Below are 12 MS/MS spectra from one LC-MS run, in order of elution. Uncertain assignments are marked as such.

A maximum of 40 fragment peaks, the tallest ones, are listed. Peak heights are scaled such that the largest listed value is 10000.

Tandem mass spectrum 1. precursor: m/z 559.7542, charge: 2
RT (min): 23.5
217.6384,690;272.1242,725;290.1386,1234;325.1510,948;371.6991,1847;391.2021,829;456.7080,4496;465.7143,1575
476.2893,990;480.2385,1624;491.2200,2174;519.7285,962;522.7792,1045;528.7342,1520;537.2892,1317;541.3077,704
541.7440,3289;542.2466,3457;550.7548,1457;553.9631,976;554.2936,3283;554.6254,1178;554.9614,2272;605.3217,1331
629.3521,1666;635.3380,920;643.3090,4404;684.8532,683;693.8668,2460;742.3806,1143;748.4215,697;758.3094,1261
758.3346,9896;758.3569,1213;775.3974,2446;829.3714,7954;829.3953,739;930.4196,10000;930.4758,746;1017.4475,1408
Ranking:
1) TSTADYAS[Formyl]FK [very likely]
Labelled peaks:
217.6384,690 <unassigned>;272.1242,725 <b3-H2O>;290.1386,1234 <b3>;325.1510,948 <unassigned>;371.6991,1847 <unassigned>;391.2021,829 <y3-H2O>;456.7080,4496 <y8-H2O++>;465.7143,1575 <y8++>
476.2893,990 <unassigned>;480.2385,1624 <y4>;491.2200,2174 <unassigned>;519.7285,962 <unassigned>;522.7792,1045 <unassigned>;528.7342,1520 <unassigned>;537.2892,1317 <unassigned>;541.3077,704 <unassigned>
541.7440,3289 <unassigned>;542.2466,3457 <unassigned>;550.7548,1457 <p-H2O++>;553.9631,976 <unassigned>;554.2936,3283 <unassigned>;554.6254,1178 <unassigned>;554.9614,2272 <unassigned>;605.3217,1331 <unassigned>
629.3521,1666 <unassigned>;635.3380,920 <unassigned>;643.3090,4404 <y5>;684.8532,683 <unassigned>;693.8668,2460 <unassigned>;742.3806,1143 <unassigned>;748.4215,697 <unassigned>;758.3094,1261 <unassigned>
758.3346,9896 <y6>;758.3569,1213 <unassigned>;775.3974,2446 <unassigned>;829.3714,7954 <y7>;829.3953,739 <unassigned>;930.4196,10000 <y8>;930.4758,746 <unassigned>;1017.4475,1408 <y9>

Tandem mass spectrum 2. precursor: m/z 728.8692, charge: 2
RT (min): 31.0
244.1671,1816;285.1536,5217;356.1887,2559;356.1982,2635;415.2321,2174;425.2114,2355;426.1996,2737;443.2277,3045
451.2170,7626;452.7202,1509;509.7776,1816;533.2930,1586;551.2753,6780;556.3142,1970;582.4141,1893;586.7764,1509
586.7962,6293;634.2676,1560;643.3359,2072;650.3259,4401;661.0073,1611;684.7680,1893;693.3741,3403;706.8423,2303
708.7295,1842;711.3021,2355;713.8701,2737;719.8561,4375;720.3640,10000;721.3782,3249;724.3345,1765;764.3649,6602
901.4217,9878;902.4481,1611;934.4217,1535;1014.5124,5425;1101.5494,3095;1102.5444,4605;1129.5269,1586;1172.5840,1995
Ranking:
1) GNLASIHNFNVN[Deamidated]R [toss-up]
2) GNLASIHNFN[Deamidated]VNR [long shot]
Localization is not certain.
Labelled peaks under the best match:
244.1671,1816 <unassigned>;285.1536,5217 <b3>;356.1887,2559 <b4>;356.1982,2635 <unassigned>;415.2321,2174 <a5>;425.2114,2355 <b5-H2O>;426.1996,2737 <b5-NH3>;443.2277,3045 <b5>
451.2170,7626 <y7++>;452.7202,1509 <unassigned>;509.7776,1816 <unassigned>;533.2930,1586 <unassigned>;551.2753,6780 <y9++>;556.3142,1970 <b6>;582.4141,1893 <unassigned>;586.7764,1509 <unassigned>
586.7962,6293 <y10++>;634.2676,1560 <unassigned>;643.3359,2072 <y11++>;650.3259,4401 <y5>;661.0073,1611 <unassigned>;684.7680,1893 <unassigned>;693.3741,3403 <b7>;706.8423,2303 <unassigned>
708.7295,1842 <unassigned>;711.3021,2355 <unassigned>;713.8701,2737 <unassigned>;719.8561,4375 <p-H2O++>;720.3640,10000 <p-NH3++>;721.3782,3249 <unassigned>;724.3345,1765 <unassigned>;764.3649,6602 <y6>
901.4217,9878 <y7>;902.4481,1611 <unassigned>;934.4217,1535 <unassigned>;1014.5124,5425 <y8>;1101.5494,3095 <y9>;1102.5444,4605 <unassigned>;1129.5269,1586 <unassigned>;1172.5840,1995 <y10>

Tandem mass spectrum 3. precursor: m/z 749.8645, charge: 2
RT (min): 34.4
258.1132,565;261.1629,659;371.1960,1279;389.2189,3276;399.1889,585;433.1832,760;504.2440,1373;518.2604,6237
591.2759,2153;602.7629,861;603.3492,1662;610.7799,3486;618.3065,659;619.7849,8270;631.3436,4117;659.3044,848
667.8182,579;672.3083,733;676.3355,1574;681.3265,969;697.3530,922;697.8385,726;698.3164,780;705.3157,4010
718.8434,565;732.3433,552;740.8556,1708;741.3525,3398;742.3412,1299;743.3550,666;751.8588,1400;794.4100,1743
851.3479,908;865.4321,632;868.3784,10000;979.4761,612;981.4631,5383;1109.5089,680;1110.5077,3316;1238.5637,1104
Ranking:
1) FLQEIYNSNS[Formyl]QK [likely]
2) FLQEIYNS[Formyl]NSQK [long shot]
Localization is not certain.
Labelled peaks under the best match:
258.1132,565 <unassigned>;261.1629,659 <b2>;371.1960,1279 <unassigned>;389.2189,3276 <b3>;399.1889,585 <unassigned>;433.1832,760 <unassigned>;504.2440,1373 <y4>;518.2604,6237 <b4>
591.2759,2153 <y5>;602.7629,861 <unassigned>;603.3492,1662 <a5>;610.7799,3486 <y10-H2O++>;618.3065,659 <unassigned>;619.7849,8270 <y10++>;631.3436,4117 <b5>;659.3044,848 <unassigned>
667.8182,579 <y11-NH3++>;672.3083,733 <unassigned>;676.3355,1574 <y11++>;681.3265,969 <unassigned>;697.3530,922 <unassigned>;697.8385,726 <unassigned>;698.3164,780 <unassigned>;705.3157,4010 <y6>
718.8434,565 <unassigned>;732.3433,552 <unassigned>;740.8556,1708 <p-H2O++>;741.3525,3398 <p-NH3++>;742.3412,1299 <unassigned>;743.3550,666 <unassigned>;751.8588,1400 <unassigned>;794.4100,1743 <b6>
851.3479,908 <y7-NH3>;865.4321,632 <unassigned>;868.3784,10000 <y7>;979.4761,612 <unassigned>;981.4631,5383 <y8>;1109.5089,680 <unassigned>;1110.5077,3316 <y9>;1238.5637,1104 <y10>

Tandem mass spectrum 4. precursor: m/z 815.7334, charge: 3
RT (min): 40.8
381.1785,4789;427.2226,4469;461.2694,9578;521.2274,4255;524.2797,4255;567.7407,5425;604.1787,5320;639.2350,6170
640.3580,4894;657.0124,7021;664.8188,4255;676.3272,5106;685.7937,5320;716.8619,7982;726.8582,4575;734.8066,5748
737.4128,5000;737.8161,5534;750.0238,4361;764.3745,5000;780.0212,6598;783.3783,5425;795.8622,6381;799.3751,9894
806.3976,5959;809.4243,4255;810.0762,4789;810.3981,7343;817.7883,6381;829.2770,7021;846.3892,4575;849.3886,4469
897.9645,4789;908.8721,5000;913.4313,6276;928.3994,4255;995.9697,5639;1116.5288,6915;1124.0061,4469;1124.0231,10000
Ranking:
1) VVLGDHNLSQNDGTEQ[Deamidated]YISVQK [long shot]
2) VVLGDHNLSQ[Deamidated]NDGTEQYISVQK [long shot]
3) VVLGDHNLSQN[Deamidated]DGTEQYISVQK [long shot]
Localization is not certain.
Labelled peaks under the best match:
381.1785,4789 <unassigned>;427.2226,4469 <unassigned>;461.2694,9578 <y4>;521.2274,4255 <unassigned>;524.2797,4255 <unassigned>;567.7407,5425 <unassigned>;604.1787,5320 <unassigned>;639.2350,6170 <unassigned>
640.3580,4894 <unassigned>;657.0124,7021 <unassigned>;664.8188,4255 <unassigned>;676.3272,5106 <unassigned>;685.7937,5320 <unassigned>;716.8619,7982 <unassigned>;726.8582,4575 <unassigned>;734.8066,5748 <unassigned>
737.4128,5000 <y6>;737.8161,5534 <unassigned>;750.0238,4361 <unassigned>;764.3745,5000 <unassigned>;780.0212,6598 <unassigned>;783.3783,5425 <unassigned>;795.8622,6381 <unassigned>;799.3751,9894 <y14++>
806.3976,5959 <unassigned>;809.4243,4255 <unassigned>;810.0762,4789 <unassigned>;810.3981,7343 <unassigned>;817.7883,6381 <unassigned>;829.2770,7021 <unassigned>;846.3892,4575 <b16-NH3++>;849.3886,4469 <unassigned>
897.9645,4789 <unassigned>;908.8721,5000 <unassigned>;913.4313,6276 <unassigned>;928.3994,4255 <unassigned>;995.9697,5639 <unassigned>;1116.5288,6915 <unassigned>;1124.0061,4469 <unassigned>;1124.0231,10000 <y20++>

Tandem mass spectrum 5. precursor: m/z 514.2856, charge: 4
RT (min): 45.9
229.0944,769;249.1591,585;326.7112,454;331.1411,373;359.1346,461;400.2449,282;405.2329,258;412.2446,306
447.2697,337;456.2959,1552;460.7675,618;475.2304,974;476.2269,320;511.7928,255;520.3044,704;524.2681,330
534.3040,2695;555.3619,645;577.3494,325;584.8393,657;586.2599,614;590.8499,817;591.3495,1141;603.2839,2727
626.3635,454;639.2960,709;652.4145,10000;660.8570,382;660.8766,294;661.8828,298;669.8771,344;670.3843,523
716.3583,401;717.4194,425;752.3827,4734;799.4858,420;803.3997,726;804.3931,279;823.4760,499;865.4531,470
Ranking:
1) KARPQELPFLASIQNQ[Deamidated]GR [toss-up]
2) KARPQELPFLASIQN[Deamidated]QGR [long shot]
Localization is not certain.
Labelled peaks under the best match:
229.0944,769 <unassigned>;249.1591,585 <unassigned>;326.7112,454 <unassigned>;331.1411,373 <unassigned>;359.1346,461 <unassigned>;400.2449,282 <unassigned>;405.2329,258 <unassigned>;412.2446,306 <b7++>
447.2697,337 <unassigned>;456.2959,1552 <unassigned>;460.7675,618 <b8++>;475.2304,974 <y4>;476.2269,320 <unassigned>;511.7928,255 <unassigned>;520.3044,704 <unassigned>;524.2681,330 <unassigned>
534.3040,2695 <b9++>;555.3619,645 <unassigned>;577.3494,325 <unassigned>;584.8393,657 <unassigned>;586.2599,614 <y5-NH3>;590.8499,817 <b10++>;591.3495,1141 <b10++ 13C>;603.2839,2727 <y5>
626.3635,454 <b11++>;639.2960,709 <unassigned>;652.4145,10000 <unassigned>;660.8570,382 <unassigned>;660.8766,294 <b12-H2O++>;661.8828,298 <unassigned>;669.8771,344 <b12++>;670.3843,523 <b12++ 13C>
716.3583,401 <y6>;717.4194,425 <b13-H2O++>;752.3827,4734 <unassigned>;799.4858,420 <unassigned>;803.3997,726 <y7>;804.3931,279 <unassigned>;823.4760,499 <b7>;865.4531,470 <unassigned>

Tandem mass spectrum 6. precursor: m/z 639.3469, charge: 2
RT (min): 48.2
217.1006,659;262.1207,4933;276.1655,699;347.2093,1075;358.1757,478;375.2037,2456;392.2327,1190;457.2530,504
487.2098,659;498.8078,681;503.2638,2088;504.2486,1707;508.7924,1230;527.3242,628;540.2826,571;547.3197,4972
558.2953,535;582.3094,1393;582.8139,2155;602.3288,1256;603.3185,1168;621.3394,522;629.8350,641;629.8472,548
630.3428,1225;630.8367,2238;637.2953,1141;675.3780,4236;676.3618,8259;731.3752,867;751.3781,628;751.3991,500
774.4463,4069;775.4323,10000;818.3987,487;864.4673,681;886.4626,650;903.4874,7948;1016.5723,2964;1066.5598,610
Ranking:
1) FNLQVQ[Deamidated]SLATR [very likely]
2) FNLQ[Deamidated]VQSLATR [long shot]
Localization is not certain.
Labelled peaks under the best match:
217.1006,659 <unassigned>;262.1207,4933 <b2>;276.1655,699 <y2>;347.2093,1075 <y3>;358.1757,478 <b3-NH3>;375.2037,2456 <b3>;392.2327,1190 <unassigned>;457.2530,504 <unassigned>
487.2098,659 <unassigned>;498.8078,681 <unassigned>;503.2638,2088 <b4>;504.2486,1707 <unassigned>;508.7924,1230 <y9++>;527.3242,628 <unassigned>;540.2826,571 <unassigned>;547.3197,4972 <y5>
558.2953,535 <unassigned>;582.3094,1393 <unassigned>;582.8139,2155 <unassigned>;602.3288,1256 <b5>;603.3185,1168 <unassigned>;621.3394,522 <unassigned>;629.8350,641 <unassigned>;629.8472,548 <unassigned>
630.3428,1225 <p-H2O++>;630.8367,2238 <p-NH3++>;637.2953,1141 <unassigned>;675.3780,4236 <unassigned>;676.3618,8259 <y6>;731.3752,867 <b6>;751.3781,628 <unassigned>;751.3991,500 <unassigned>
774.4463,4069 <unassigned>;775.4323,10000 <y7>;818.3987,487 <b7>;864.4673,681 <unassigned>;886.4626,650 <y8-NH3>;903.4874,7948 <y8>;1016.5723,2964 <y9>;1066.5598,610 <unassigned>

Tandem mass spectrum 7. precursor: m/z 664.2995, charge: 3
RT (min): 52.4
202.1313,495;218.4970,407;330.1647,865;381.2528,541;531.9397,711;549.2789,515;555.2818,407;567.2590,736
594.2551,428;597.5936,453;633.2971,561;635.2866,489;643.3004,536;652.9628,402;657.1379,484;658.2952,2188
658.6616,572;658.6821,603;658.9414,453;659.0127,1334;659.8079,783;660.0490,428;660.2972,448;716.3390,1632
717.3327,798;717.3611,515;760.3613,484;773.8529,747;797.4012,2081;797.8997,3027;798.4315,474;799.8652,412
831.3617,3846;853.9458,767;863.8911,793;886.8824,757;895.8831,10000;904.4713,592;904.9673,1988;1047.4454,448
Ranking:
1) SLEDDIRS[Formyl]DTSFM[Oxidation]FQR [long shot]
2) SLEDDIRSDTS[Formyl]FM[Oxidation]FQR [long shot]
3) SLEDDIRSDT[Formyl]SFM[Oxidation]FQR [long shot]
Localization is not certain.
Labelled peaks under the best match:
202.1313,495 <unassigned>;218.4970,407 <unassigned>;330.1647,865 <b3>;381.2528,541 <unassigned>;531.9397,711 <unassigned>;549.2789,515 <unassigned>;555.2818,407 <unassigned>;567.2590,736 <unassigned>
594.2551,428 <unassigned>;597.5936,453 <y14+++>;633.2971,561 <unassigned>;635.2866,489 <y15+++>;643.3004,536 <unassigned>;652.9628,402 <unassigned>;657.1379,484 <unassigned>;658.2952,2188 <p-H2O+++>
658.6616,572 <unassigned>;658.6821,603 <unassigned>;658.9414,453 <unassigned>;659.0127,1334 <unassigned>;659.8079,783 <y10++>;660.0490,428 <unassigned>;660.2972,448 <unassigned>;716.3390,1632 <y11++>
717.3327,798 <unassigned>;717.3611,515 <unassigned>;760.3613,484 <unassigned>;773.8529,747 <y12++>;797.4012,2081 <unassigned>;797.8997,3027 <unassigned>;798.4315,474 <unassigned>;799.8652,412 <unassigned>
831.3617,3846 <y13++>;853.9458,767 <unassigned>;863.8911,793 <unassigned>;886.8824,757 <y14-H2O++>;895.8831,10000 <y14++>;904.4713,592 <unassigned>;904.9673,1988 <unassigned>;1047.4454,448 <y8>

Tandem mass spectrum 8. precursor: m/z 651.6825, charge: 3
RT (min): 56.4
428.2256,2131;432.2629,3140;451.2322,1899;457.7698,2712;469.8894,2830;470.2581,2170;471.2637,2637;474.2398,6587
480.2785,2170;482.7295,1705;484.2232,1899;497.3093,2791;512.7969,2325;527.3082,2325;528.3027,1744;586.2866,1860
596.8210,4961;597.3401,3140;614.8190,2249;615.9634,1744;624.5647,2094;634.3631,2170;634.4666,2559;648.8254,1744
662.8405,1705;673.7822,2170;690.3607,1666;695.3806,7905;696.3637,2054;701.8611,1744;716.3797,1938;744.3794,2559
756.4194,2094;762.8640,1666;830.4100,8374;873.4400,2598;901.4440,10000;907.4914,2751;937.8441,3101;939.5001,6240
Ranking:
1) ARPQELPFLAS[Formyl]IQNQGR [toss-up]
Labelled peaks:
428.2256,2131 <unassigned>;432.2629,3140 <unassigned>;451.2322,1899 <unassigned>;457.7698,2712 <unassigned>;469.8894,2830 <unassigned>;470.2581,2170 <b8++>;471.2637,2637 <unassigned>;474.2398,6587 <y4>
480.2785,2170 <unassigned>;482.7295,1705 <unassigned>;484.2232,1899 <unassigned>;497.3093,2791 <unassigned>;512.7969,2325 <unassigned>;527.3082,2325 <unassigned>;528.3027,1744 <unassigned>;586.2866,1860 <unassigned>
596.8210,4961 <unassigned>;597.3401,3140 <unassigned>;614.8190,2249 <unassigned>;615.9634,1744 <unassigned>;624.5647,2094 <unassigned>;634.3631,2170 <unassigned>;634.4666,2559 <unassigned>;648.8254,1744 <unassigned>
662.8405,1705 <unassigned>;673.7822,2170 <unassigned>;690.3607,1666 <unassigned>;695.3806,7905 <b6>;696.3637,2054 <unassigned>;701.8611,1744 <unassigned>;716.3797,1938 <unassigned>;744.3794,2559 <unassigned>
756.4194,2094 <unassigned>;762.8640,1666 <unassigned>;830.4100,8374 <y7>;873.4400,2598 <unassigned>;901.4440,10000 <y8>;907.4914,2751 <unassigned>;937.8441,3101 <unassigned>;939.5001,6240 <b8>

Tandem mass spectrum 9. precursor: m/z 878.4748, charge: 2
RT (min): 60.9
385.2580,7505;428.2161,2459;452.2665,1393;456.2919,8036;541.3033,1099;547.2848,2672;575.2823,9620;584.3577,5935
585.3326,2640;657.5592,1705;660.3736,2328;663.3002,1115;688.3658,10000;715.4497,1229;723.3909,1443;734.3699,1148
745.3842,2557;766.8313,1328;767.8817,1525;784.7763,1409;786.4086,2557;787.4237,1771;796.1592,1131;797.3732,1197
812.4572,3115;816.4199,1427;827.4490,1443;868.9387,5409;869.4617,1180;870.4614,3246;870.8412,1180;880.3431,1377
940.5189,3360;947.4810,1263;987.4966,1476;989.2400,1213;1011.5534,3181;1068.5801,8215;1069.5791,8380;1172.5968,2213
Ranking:
1) ALQDFLGAQQ[Deamidated]VQAPLR [toss-up]
2) ALQDFLGAQQVQ[Deamidated]APLR [long shot]
Localization is not certain.
Labelled peaks under the best match:
385.2580,7505 <y3>;428.2161,2459 <b4>;452.2665,1393 <unassigned>;456.2919,8036 <y4>;541.3033,1099 <unassigned>;547.2848,2672 <a5>;575.2823,9620 <b5>;584.3577,5935 <y5>
585.3326,2640 <unassigned>;657.5592,1705 <unassigned>;660.3736,2328 <a6>;663.3002,1115 <unassigned>;688.3658,10000 <b6>;715.4497,1229 <unassigned>;723.3909,1443 <unassigned>;734.3699,1148 <unassigned>
745.3842,2557 <b7>;766.8313,1328 <unassigned>;767.8817,1525 <unassigned>;784.7763,1409 <unassigned>;786.4086,2557 <y14++>;787.4237,1771 <unassigned>;796.1592,1131 <unassigned>;797.3732,1197 <unassigned>
812.4572,3115 <y7>;816.4199,1427 <b8>;827.4490,1443 <unassigned>;868.9387,5409 <unassigned>;869.4617,1180 <p-H2O++>;870.4614,3246 <unassigned>;870.8412,1180 <unassigned>;880.3431,1377 <unassigned>
940.5189,3360 <y8>;947.4810,1263 <unassigned>;987.4966,1476 <unassigned>;989.2400,1213 <unassigned>;1011.5534,3181 <y9>;1068.5801,8215 <y10>;1069.5791,8380 <y10 13C>;1172.5968,2213 <b11>

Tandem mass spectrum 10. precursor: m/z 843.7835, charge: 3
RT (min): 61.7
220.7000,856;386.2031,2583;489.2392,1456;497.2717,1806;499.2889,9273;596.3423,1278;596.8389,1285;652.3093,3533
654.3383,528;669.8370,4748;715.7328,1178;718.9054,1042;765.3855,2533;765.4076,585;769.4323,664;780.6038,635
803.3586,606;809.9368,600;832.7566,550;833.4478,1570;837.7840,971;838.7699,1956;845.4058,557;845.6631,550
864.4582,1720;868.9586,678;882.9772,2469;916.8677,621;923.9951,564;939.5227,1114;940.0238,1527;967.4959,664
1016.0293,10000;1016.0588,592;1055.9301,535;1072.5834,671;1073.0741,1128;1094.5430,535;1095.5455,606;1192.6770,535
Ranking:
1) LSGQLPSPSKPVPFTEVLYNAQ[Deamidated]R [toss-up]
2) LSGQLPSPSKPVPFTEVLYN[Deamidated]AQR [long shot]
Localization is not certain.
Labelled peaks under the best match:
220.7000,856 <unassigned>;386.2031,2583 <b4>;489.2392,1456 <y4>;497.2717,1806 <internal PSPSK>;499.2889,9273 <b5>;596.3423,1278 <b6>;596.8389,1285 <unassigned>;652.3093,3533 <y5>
654.3383,528 <unassigned>;669.8370,4748 <y11++>;715.7328,1178 <unassigned>;718.9054,1042 <unassigned>;765.3855,2533 <y6>;765.4076,585 <unassigned>;769.4323,664 <unassigned>;780.6038,635 <unassigned>
803.3586,606 <unassigned>;809.9368,600 <unassigned>;832.7566,550 <unassigned>;833.4478,1570 <b16++>;837.7840,971 <p-H2O+++>;838.7699,1956 <unassigned>;845.4058,557 <unassigned>;845.6631,550 <unassigned>
864.4582,1720 <y7>;868.9586,678 <unassigned>;882.9772,2469 <b17++>;916.8677,621 <unassigned>;923.9951,564 <y16++>;939.5227,1114 <b18++>;940.0238,1527 <b18++ 13C>;967.4959,664 <y17++>
1016.0293,10000 <y18++>;1016.0588,592 <unassigned>;1055.9301,535 <unassigned>;1072.5834,671 <y19++>;1073.0741,1128 <unassigned>;1094.5430,535 <y9>;1095.5455,606 <y9 13C>;1192.6770,535 <unassigned>

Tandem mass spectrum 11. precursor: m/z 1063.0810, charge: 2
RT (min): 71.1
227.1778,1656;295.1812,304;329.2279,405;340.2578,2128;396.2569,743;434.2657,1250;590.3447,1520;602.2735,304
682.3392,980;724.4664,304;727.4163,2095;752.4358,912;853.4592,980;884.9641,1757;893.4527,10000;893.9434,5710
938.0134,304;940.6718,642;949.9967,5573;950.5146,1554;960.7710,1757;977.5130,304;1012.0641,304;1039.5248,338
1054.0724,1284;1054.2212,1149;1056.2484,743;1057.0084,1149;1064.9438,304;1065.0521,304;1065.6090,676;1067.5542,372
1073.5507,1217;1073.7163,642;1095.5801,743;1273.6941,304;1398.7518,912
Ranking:
1) LLLPDSLTTW[Oxidation]EIHGVSLSK [long shot]
Labelled peaks:
227.1778,1656 <b2>;295.1812,304 <unassigned>;329.2279,405 <unassigned>;340.2578,2128 <b3>;396.2569,743 <unassigned>;434.2657,1250 <y4>;590.3447,1520 <y6>;602.2735,304 <unassigned>
682.3392,980 <unassigned>;724.4664,304 <unassigned>;727.4163,2095 <y7>;752.4358,912 <unassigned>;853.4592,980 <unassigned>;884.9641,1757 <unassigned>;893.4527,10000 <y16++>;893.9434,5710 <unassigned>
938.0134,304 <unassigned>;940.6718,642 <unassigned>;949.9967,5573 <y17++>;950.5146,1554 <unassigned>;960.7710,1757 <unassigned>;977.5130,304 <unassigned>;1012.0641,304 <unassigned>;1039.5248,338 <unassigned>
1054.0724,1284 <p-H2O++>;1054.2212,1149 <unassigned>;1056.2484,743 <unassigned>;1057.0084,1149 <unassigned>;1064.9438,304 <unassigned>;1065.0521,304 <unassigned>;1065.6090,676 <unassigned>;1067.5542,372 <unassigned>
1073.5507,1217 <unassigned>;1073.7163,642 <unassigned>;1095.5801,743 <unassigned>;1273.6941,304 <unassigned>;1398.7518,912 <b12>

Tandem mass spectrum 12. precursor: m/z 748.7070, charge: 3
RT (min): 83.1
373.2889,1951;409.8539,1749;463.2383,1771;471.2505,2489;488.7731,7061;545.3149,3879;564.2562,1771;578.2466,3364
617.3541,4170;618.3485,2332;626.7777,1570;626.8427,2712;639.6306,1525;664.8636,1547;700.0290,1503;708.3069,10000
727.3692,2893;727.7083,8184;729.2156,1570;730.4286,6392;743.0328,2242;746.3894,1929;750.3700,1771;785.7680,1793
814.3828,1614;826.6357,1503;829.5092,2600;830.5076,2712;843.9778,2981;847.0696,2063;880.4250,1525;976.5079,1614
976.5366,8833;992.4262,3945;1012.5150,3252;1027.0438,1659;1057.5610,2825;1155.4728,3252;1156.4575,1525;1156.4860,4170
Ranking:
1) KLEDDFDEYIM[Oxidation]VIEN[Deamidated]IIK [very likely]
Labelled peaks:
373.2889,1951 <unassigned>;409.8539,1749 <unassigned>;463.2383,1771 <unassigned>;471.2505,2489 <unassigned>;488.7731,7061 <y8++>;545.3149,3879 <y9++>;564.2562,1771 <unassigned>;578.2466,3364 <b9++>
617.3541,4170 <y5>;618.3485,2332 <unassigned>;626.7777,1570 <unassigned>;626.8427,2712 <y10++>;639.6306,1525 <unassigned>;664.8636,1547 <unassigned>;700.0290,1503 <unassigned>;708.3069,10000 <b11++>
727.3692,2893 <p-CH4SO+++>;727.7083,8184 <unassigned>;729.2156,1570 <unassigned>;730.4286,6392 <y6>;743.0328,2242 <p-NH3+++>;746.3894,1929 <unassigned>;750.3700,1771 <unassigned>;785.7680,1793 <unassigned>
814.3828,1614 <b13++>;826.6357,1503 <unassigned>;829.5092,2600 <y7>;830.5076,2712 <y7 13C>;843.9778,2981 <unassigned>;847.0696,2063 <unassigned>;880.4250,1525 <unassigned>;976.5079,1614 <unassigned>
976.5366,8833 <y8>;992.4262,3945 <b8>;1012.5150,3252 <unassigned>;1027.0438,1659 <unassigned>;1057.5610,2825 <unassigned>;1155.4728,3252 <b9>;1156.4575,1525 <unassigned>;1156.4860,4170 <b9 13C>

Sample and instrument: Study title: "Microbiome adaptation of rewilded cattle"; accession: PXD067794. The sample was sourced from Bos taurus. The study examines the gut microbiome of a herd of rewilded cattle foraging on forest plants, grasses and seaweeds, using metagenomics, metaproteomics and plant DNA sequencing. Faecal samples from one collection period were analysed by metaproteomics to see which forages are digested and how microbial functions look. Sample details: material: feces; setting: rewilded free-ranging herd, forest and coastal foraging; extract: microbial cell protein, in-gel tryptic digest. Peptides were generated by digestion with trypsin. For these measurements the instrument was timsTOF Pro.